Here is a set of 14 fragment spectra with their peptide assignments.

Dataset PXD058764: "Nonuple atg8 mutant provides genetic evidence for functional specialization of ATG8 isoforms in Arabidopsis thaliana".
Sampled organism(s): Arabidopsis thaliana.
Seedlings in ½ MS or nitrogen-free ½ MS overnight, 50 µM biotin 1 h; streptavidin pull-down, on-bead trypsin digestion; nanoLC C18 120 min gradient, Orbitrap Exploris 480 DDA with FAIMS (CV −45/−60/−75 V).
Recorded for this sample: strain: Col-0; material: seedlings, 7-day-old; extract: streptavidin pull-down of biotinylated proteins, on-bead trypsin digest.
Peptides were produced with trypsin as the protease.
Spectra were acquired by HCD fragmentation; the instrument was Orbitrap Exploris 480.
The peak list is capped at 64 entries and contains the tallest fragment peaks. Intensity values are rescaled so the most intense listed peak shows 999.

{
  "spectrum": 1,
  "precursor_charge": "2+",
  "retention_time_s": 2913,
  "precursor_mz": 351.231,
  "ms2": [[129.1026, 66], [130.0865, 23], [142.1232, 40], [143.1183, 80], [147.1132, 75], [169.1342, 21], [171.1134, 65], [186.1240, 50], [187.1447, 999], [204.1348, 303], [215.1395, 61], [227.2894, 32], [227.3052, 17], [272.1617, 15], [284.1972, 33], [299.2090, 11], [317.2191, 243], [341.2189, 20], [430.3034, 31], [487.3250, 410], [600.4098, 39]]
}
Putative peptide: TIGIIGK
How sure: 98%
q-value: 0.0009
Labelled peaks: 187.14 a2; 487.33 y5; 204.13 y2; 317.22 y3; 143.12 internal IG-CO; 147.11 y1; 129.10 y1-H2O; 171.11 internal IG; 215.14 b2; 186.12 y2-H2O; 600.41 y6; 284.20 internal IGI; 430.30 y4; 130.09 y1-NH3; 341.22 internal GIIG; 272.16 b3; 299.21 y3-H2O

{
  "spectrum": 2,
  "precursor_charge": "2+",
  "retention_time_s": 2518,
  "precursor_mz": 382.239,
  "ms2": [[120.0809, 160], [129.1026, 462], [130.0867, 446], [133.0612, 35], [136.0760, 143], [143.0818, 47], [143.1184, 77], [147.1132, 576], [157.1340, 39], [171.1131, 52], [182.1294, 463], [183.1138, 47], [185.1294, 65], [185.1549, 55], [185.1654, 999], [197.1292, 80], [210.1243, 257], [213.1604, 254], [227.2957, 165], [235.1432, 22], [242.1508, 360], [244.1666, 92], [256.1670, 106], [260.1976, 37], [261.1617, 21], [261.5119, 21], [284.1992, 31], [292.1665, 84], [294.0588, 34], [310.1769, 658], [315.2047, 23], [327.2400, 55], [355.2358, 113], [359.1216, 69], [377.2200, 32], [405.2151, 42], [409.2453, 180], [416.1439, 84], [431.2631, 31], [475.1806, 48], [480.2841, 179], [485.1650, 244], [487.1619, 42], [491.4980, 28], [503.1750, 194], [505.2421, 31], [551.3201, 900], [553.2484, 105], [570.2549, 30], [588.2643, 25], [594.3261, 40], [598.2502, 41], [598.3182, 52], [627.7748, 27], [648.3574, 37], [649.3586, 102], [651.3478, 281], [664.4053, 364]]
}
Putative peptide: VLAAVYK
How sure: 98%
Labelled peaks: 185.17 a2; 551.32 y5; 310.18 y2; 147.11 y1; 129.10 y1-H2O; 130.09 y1-NH3; 664.41 y6; 242.15 internal AAV; 213.16 b2; 409.25 y3; 480.28 y4; 136.08 imm. Y; 355.24 b4; 256.17 internal LAA; 292.17 y2-H2O; 143.12 internal AV-CO; 185.13 internal LA; 327.24 a4; 171.11 internal AV; 143.08 internal AA; 405.22 internal AAVY; 157.13 internal LA-CO; 284.20 b3

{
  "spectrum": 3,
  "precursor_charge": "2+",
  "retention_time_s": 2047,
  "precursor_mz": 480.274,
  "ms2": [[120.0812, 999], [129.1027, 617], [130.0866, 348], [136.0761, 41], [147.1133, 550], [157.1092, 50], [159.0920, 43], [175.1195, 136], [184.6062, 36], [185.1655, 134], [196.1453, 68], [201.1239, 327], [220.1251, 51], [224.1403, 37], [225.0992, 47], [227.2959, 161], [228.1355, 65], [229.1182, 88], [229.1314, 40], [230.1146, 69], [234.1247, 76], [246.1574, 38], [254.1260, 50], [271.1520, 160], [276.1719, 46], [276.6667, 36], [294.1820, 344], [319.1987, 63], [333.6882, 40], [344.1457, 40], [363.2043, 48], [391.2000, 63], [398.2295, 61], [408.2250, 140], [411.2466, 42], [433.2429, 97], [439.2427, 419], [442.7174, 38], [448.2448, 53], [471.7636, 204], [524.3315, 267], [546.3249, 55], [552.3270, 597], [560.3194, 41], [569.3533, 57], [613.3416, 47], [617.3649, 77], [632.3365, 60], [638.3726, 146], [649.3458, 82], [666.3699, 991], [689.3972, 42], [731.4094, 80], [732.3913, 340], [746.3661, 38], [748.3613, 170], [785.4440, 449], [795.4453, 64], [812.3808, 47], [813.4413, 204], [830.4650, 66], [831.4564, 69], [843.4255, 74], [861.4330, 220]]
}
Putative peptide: RNPAINFK
How sure: 98%
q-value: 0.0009
Labelled peaks: 120.08 imm. F; 666.37 b6; 129.10 y1-H2O; 552.33 b5; 147.11 y1; 785.44 a7; 439.24 b4; 130.09 y1-NH3; 294.18 y2; 524.33 a5; 813.44 b7; 471.76 prec-NH3++; 271.15 b2; 638.37 a6; 408.23 y3; 649.35 b6-NH3; 228.14 internal IN; 391.20 y3-NH3; 220.13 b4++; 254.13 b2-NH3; 276.17 y2-H2O; 689.40 y6; 411.25 a4; 333.69 b6++; 276.67 b5++

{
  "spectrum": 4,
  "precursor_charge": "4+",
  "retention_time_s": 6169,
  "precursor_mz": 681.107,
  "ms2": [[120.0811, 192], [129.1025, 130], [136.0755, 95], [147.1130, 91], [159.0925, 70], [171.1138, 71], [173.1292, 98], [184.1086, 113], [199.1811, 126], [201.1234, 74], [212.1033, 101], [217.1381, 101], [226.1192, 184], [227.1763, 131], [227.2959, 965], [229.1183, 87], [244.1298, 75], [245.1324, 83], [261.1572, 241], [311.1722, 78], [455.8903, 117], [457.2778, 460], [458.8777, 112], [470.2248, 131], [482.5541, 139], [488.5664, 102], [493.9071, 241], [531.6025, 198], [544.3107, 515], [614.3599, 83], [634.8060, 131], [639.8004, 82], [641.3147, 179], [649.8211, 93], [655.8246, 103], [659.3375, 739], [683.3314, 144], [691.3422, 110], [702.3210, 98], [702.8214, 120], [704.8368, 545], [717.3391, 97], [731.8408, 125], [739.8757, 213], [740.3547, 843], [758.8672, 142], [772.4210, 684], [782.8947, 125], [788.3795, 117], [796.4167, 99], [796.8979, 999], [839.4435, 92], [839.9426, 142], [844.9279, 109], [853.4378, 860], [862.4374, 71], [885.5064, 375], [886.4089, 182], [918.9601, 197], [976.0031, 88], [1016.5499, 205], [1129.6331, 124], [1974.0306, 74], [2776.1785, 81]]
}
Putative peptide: NPADYRPDITHQALLMILDSPVNK
How sure: 99%
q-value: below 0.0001
Labelled peaks: 796.90 b14++; 853.44 b15++; 740.35 b13++; 659.34 y6; 772.42 y7; 704.84 b12++; 544.31 y5; 457.28 y4; 885.51 y8; 261.16 y2; 493.91 b13+++; 1016.55 y9; 531.60 b14+++; 918.96 b16++; 470.22 b12+++; 227.18 internal LL; 129.10 y1-H2O; 199.18 internal LL-CO; 731.84 b13-NH3++; 1129.63 y10; 788.38 b14-NH3++; 184.11 a2; 844.93 b15-NH3++; 212.10 b2; 217.14 internal LM-CO; 717.34 b6; 136.08 imm. Y; 147.11 y1; 229.12 internal DI; 245.13 internal LM; 311.17 internal PVN; 244.13 y2-NH3; 201.12 internal DI-CO

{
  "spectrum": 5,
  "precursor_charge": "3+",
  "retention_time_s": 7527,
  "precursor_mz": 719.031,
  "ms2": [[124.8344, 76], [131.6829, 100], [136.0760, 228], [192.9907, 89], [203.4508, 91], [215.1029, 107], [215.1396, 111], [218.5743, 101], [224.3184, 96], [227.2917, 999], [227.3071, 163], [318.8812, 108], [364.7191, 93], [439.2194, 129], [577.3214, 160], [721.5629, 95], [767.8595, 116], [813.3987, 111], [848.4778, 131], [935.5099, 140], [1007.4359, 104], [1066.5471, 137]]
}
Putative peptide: ELVDVEQYLMSGTLSEITK
How sure: 90%
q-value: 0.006
Labelled peaks: 136.08 imm. Y; 577.32 y5; 935.51 y9; 1066.55 y10; 848.48 y8; 439.22 b4-H2O; 813.40 b7; 215.14 a2

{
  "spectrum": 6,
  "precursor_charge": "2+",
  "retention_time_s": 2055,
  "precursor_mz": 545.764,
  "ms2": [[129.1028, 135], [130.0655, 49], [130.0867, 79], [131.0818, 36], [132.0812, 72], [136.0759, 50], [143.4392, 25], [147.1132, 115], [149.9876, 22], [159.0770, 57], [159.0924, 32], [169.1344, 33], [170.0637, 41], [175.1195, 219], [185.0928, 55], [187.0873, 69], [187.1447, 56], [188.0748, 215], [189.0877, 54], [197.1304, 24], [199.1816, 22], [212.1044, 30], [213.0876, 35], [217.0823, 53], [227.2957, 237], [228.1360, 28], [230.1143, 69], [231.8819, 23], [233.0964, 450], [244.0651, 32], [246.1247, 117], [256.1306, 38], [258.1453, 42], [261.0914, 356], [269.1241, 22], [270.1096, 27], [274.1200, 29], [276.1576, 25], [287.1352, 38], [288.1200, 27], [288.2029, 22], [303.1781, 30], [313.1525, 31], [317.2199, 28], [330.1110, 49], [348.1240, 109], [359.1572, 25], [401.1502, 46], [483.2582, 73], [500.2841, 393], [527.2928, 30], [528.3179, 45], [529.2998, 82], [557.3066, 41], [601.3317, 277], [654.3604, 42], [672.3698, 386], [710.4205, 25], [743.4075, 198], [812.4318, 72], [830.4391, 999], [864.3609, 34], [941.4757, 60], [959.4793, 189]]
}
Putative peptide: MESAATPVER
How sure: 99%
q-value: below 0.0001
Labelled peaks: 830.44 y8; 233.10 a2; 500.28 y4; 672.37 y6; 261.09 b2; 601.33 y5; 175.12 y1; 743.41 y7; 959.48 y9; 348.12 b3; 483.26 y4-NH3; 812.43 y8-H2O; 230.11 internal SAA; 941.48 y9-H2O; 159.08 internal SA; 189.09 internal ES-CO; 217.08 internal ES; 330.11 b3-H2O; 401.15 b4-H2O; 654.36 y6-H2O; 287.14 y2-NH3; 131.08 internal SA-CO; 169.13 internal PV-CO; 212.10 internal SAA-H2O; 270.11 internal ESA-H2O; 288.12 internal ESA; 359.16 internal ESAA; 197.13 internal PV

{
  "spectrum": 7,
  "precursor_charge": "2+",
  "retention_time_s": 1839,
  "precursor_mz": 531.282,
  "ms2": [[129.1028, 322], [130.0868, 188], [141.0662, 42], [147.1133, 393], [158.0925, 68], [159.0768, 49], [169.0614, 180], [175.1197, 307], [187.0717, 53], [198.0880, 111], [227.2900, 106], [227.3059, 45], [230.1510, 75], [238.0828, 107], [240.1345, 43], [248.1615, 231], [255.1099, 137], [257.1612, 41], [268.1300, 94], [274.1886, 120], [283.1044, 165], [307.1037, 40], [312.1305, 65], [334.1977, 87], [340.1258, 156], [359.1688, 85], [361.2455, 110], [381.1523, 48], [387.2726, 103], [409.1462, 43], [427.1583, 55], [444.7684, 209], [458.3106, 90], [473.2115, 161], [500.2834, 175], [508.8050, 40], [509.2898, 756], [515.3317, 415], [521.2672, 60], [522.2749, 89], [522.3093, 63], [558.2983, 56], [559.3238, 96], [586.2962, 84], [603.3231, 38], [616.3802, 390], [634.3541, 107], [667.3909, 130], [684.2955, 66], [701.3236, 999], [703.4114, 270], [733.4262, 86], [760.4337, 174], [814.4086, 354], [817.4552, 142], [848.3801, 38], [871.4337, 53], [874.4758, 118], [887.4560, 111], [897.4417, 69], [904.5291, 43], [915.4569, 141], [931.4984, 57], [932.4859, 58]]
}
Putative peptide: RSDNIDLTK
How sure: 99%
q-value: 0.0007
Labelled peaks: 701.32 b6; 147.11 y1; 814.41 b7; 129.10 y1-H2O; 248.16 y2; 130.09 y1-NH3; 473.21 b4; 915.46 b8; 887.46 y8-H2O; 361.25 y3; 522.27 prec-H2O++; 359.17 b3; 586.30 b5; 230.15 y2-H2O; 897.44 b8-H2O; 684.30 b6-NH3; 558.30 a5

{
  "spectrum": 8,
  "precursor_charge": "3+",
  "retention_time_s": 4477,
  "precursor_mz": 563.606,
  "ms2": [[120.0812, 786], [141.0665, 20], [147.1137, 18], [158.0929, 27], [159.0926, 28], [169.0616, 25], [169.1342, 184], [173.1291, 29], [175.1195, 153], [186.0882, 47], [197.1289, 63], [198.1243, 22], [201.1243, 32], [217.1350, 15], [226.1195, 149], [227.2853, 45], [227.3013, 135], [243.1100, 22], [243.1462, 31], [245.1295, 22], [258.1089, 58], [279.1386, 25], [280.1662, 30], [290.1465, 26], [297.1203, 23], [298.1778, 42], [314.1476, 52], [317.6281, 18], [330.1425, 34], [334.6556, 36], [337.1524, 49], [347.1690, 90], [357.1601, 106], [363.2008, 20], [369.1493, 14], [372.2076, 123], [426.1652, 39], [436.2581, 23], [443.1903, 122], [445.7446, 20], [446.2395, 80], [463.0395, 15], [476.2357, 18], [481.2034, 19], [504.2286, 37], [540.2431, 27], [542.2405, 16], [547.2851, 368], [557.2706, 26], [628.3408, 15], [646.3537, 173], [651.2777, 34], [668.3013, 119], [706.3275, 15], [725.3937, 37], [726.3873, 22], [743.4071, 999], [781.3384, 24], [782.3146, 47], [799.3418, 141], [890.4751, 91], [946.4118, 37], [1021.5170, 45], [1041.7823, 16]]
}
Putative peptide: ANQEPQMFPVTVGDR
How sure: 99%
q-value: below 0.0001
Labelled peaks: 743.41 y7; 120.08 imm. F; 547.29 y5; 169.13 internal PV-CO; 646.35 y6; 175.12 y1; 226.12 internal PQ; 799.34 b7; 372.21 y7++; 443.19 b4; 668.30 b6; 357.16 internal PQM; 890.48 y8; 347.17 y3; 446.24 y4; 197.13 internal PV; 258.11 internal QE; 314.15 b3; 186.09 b2; 782.31 b7-NH3; 1021.52 y9; 298.18 internal PVT; 426.17 b4-NH3; 946.41 b8; 725.39 y7-H2O; 504.23 internal PQMF; 330.14 y3-NH3; 651.28 b6-NH3; 201.12 internal VT; 280.17 internal PVT-H2O; 173.13 internal VT-CO; 540.24 b5; 158.09 a2; 290.15 y2; 169.06 b2-NH3; 781.34 b7-H2O; 297.12 b3-NH3; 245.13 internal FP; 726.39 y7-NH3; 243.11 internal NQ; 198.12 internal PQ-CO; 445.74 y8++; 363.20 y7-H2O++; 628.34 y6-H2O; 217.14 internal FP-CO

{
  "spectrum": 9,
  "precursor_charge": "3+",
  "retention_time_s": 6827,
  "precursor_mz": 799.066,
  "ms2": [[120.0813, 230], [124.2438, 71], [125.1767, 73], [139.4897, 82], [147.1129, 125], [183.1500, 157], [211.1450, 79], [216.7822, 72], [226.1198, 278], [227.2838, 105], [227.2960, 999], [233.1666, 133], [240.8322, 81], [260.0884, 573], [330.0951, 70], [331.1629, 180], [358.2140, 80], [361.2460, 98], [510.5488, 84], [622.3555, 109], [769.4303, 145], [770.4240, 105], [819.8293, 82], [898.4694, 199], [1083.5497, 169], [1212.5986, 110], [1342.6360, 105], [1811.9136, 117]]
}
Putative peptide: SGDVPQPIFLEEGQEFNFTIK
How sure: 90%
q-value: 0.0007
Labelled peaks: 260.09 b3; 120.08 imm. F; 898.47 y7; 1083.55 y9; 769.43 y6; 147.11 y1; 1811.91 y15; 1212.60 y10; 622.36 y5; 361.25 y3; 358.21 internal PIF

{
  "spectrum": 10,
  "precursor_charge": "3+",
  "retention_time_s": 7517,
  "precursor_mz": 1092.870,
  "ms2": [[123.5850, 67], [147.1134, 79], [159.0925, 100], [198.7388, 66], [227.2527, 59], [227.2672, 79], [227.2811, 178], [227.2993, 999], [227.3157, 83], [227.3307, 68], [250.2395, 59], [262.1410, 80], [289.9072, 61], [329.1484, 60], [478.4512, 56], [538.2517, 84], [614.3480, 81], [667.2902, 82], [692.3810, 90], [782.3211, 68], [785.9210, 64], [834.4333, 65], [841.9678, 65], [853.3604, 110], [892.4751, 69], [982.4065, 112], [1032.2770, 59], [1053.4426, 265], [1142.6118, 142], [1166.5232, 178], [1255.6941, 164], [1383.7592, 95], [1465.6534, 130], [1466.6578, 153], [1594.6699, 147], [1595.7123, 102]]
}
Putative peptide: KKIEDSIEQAIQWLEGNQLAEADEFEDK
How sure: 99%
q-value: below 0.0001
Labelled peaks: 1053.44 y9; 1166.52 y10; 1255.69 b11; 1466.66 y13 isotope; 1142.61 b10; 1465.65 y13; 982.41 y8; 853.36 y7; 159.09 imm. W; 1383.76 b12; 692.38 b12++; 538.25 y4; 667.29 y5; 614.35 b5; 262.14 y2; 147.11 y1; 782.32 y6; 841.97 b14++; 329.15 internal EQA

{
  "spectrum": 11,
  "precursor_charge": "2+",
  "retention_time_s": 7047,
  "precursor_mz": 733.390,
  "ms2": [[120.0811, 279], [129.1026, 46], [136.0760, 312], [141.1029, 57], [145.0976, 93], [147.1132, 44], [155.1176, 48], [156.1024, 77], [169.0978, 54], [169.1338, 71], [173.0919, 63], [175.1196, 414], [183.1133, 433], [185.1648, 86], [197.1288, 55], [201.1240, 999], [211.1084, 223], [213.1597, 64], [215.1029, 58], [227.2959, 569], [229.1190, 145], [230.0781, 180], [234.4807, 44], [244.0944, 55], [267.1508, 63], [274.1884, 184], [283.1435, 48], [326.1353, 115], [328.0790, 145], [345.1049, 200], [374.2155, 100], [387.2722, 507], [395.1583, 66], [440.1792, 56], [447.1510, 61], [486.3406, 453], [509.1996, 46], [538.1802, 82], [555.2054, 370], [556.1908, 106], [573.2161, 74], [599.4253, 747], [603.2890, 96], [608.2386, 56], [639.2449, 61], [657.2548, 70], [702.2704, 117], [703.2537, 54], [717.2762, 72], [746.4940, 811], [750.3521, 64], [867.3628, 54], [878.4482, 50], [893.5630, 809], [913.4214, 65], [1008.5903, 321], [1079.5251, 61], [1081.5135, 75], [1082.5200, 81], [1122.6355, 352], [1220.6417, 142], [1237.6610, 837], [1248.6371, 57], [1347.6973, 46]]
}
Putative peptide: EVDNDFFLVLVR
How sure: 99%
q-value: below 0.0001
Labelled peaks: 201.12 a2; 1237.66 y10; 746.49 y6; 893.56 y7; 599.43 y5; 387.27 y3; 486.34 y4; 175.12 y1; 555.21 b5-H2O; 1122.64 y9; 1008.59 y8; 120.08 imm. F; 211.11 b2-H2O; 345.10 internal DND; 274.19 y2; 230.08 internal DN; 229.12 b2; 1220.64 y10-NH3; 702.27 b6-H2O; 326.14 b3-H2O; 556.19 b5-NH3; 185.16 internal LV-CO; 573.22 b5; 213.16 internal LV; 215.10 internal VD; 440.18 b4-H2O; 703.25 b6-NH3

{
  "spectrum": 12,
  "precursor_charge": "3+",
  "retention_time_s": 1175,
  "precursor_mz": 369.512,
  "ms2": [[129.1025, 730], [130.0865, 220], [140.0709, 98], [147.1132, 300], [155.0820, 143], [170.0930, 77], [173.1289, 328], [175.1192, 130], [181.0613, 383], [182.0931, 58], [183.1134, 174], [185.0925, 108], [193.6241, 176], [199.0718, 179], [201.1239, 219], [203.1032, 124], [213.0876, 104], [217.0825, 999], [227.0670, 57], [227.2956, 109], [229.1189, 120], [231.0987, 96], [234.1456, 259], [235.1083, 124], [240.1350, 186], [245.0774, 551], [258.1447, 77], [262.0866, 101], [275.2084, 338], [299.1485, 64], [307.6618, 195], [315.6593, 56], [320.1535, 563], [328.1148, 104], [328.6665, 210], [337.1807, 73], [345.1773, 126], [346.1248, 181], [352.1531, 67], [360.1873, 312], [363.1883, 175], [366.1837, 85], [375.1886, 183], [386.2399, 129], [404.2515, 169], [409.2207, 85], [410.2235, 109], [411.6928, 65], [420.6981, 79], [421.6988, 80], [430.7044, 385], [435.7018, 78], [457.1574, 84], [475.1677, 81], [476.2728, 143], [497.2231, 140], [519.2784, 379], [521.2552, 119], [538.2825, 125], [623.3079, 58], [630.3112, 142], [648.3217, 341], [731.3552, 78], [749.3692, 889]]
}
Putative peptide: LDETEDEKK
How sure: 99%
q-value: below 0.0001
Labelled peaks: 749.37 y6; 129.10 y1-H2O; 430.70 y7-H2O++; 519.28 y4; 648.32 y5; 275.21 y2; 147.11 y1; 130.09 y1-NH3; 201.12 a2; 375.19 y6++; 346.12 internal DET; 193.62 y3-H2O++; 404.25 y3; 630.31 y5-H2O; 497.22 y8++; 386.24 y3-H2O; 229.12 b2; 328.11 internal DET-H2O; 366.18 y6-H2O++; 475.17 internal DETE; 731.36 y6-H2O; 315.66 y5-H2O++

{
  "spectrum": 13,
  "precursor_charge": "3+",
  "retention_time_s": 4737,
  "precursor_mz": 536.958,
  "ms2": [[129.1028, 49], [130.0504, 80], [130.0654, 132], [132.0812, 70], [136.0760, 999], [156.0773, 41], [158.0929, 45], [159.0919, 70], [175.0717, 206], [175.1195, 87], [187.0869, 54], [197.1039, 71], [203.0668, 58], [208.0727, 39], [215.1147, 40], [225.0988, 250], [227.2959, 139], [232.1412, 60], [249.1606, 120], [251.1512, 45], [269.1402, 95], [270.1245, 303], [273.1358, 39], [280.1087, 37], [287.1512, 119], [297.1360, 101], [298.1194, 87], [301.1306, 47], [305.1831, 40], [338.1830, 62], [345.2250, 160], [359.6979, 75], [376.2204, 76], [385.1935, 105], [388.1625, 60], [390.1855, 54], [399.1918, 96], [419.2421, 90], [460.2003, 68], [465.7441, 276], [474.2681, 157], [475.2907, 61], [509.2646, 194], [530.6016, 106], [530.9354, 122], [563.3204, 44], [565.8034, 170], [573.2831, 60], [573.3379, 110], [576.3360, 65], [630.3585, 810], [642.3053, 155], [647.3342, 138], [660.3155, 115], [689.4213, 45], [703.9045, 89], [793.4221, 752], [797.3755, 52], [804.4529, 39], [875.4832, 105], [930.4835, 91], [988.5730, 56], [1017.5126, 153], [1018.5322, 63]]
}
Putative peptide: DSPALHIADLTVASAK
How sure: 90%
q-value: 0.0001
Labelled peaks: 175.07 a2; 875.48 y9; 703.90 y14++; 376.22 y4; 576.34 y6; 475.29 y5; 203.07 b2; 988.57 y10; 129.10 y1-H2O; 689.42 y7; 563.32 y11++; 305.18 y3; 804.45 y8

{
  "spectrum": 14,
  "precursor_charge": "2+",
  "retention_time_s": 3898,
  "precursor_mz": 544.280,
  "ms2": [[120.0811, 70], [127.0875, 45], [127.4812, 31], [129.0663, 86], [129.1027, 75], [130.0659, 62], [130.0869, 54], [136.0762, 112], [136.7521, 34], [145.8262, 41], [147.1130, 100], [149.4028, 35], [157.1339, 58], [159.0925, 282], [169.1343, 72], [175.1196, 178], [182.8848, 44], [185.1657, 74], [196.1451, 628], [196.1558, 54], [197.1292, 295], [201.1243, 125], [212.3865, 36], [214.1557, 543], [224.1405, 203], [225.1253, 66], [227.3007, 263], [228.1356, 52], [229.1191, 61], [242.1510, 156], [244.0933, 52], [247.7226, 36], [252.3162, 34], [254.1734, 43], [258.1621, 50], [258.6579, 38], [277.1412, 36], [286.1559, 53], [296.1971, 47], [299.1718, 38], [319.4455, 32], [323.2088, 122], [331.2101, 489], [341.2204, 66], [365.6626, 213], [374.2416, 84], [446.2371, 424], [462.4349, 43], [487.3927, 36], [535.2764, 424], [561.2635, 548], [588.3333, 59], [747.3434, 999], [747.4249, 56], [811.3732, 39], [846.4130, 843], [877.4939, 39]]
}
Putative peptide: QIVWDDGVR
How sure: 99%
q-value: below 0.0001
Labelled peaks: 747.34 y6; 846.41 y7; 561.26 y5; 214.16 a2; 331.21 y3; 535.28 prec-H2O++; 446.24 y4; 159.09 imm. W; 365.66 y6-NH3++; 224.14 b2-H2O; 175.12 y1; 242.15 b2; 323.21 b3-H2O; 225.13 b2-NH3; 341.22 b3; 286.16 internal VW; 258.16 internal VW-CO